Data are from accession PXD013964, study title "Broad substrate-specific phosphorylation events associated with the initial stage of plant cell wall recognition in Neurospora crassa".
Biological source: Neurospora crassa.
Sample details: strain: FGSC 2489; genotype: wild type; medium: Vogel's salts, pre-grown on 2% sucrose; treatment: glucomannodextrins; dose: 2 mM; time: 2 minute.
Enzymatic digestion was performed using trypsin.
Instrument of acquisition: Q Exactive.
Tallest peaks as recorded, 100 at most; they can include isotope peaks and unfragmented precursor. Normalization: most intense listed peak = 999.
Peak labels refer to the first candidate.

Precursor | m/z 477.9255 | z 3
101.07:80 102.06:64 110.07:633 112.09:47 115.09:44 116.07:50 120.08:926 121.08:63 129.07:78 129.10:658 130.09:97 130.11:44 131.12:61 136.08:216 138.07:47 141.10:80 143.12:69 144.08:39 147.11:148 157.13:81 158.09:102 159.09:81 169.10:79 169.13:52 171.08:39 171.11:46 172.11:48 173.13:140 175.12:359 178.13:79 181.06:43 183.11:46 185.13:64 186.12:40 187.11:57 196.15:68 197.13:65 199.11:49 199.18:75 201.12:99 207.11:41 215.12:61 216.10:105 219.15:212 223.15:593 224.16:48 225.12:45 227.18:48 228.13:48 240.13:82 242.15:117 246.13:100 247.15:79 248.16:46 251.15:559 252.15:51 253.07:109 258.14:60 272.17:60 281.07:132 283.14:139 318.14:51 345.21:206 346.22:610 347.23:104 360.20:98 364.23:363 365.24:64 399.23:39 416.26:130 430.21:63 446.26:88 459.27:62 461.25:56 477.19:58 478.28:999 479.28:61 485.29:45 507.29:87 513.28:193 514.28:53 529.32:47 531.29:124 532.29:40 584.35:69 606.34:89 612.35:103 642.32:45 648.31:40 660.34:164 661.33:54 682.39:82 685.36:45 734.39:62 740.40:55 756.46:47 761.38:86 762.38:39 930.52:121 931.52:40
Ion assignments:
  175.12 y1
  416.26 y3
  531.29 y4
  660.34 y5
  761.38 y6
  158.09 y1-NH3
  399.23 y3-NH3
  513.28 y4-H2O
  642.32 y5-H2O
  197.13 b4-NH3^2
  507.29 b5-NH3
  283.14 internal PAN
  430.21 internal PANF
  101.07 imm Q
  102.06 imm E
  112.09 imm R-NH3
  120.08 imm F
  121.08 imm F iso1
  514.28 y4-H2O iso1
  532.29 y4 iso1
  762.38 y6 iso1
Peptide: KLPANFTEDQLR (99%)
PTMs: none; Molecular formula: C63H102N18O20; Calculated monoisotopic mass: 1430.7518 Da; Precursor mass error: +2.0 ppm; Intensity explained: 23%; Backbone bonds with an ion: 5 of 11; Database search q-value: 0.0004; Taxon: Neurospora crassa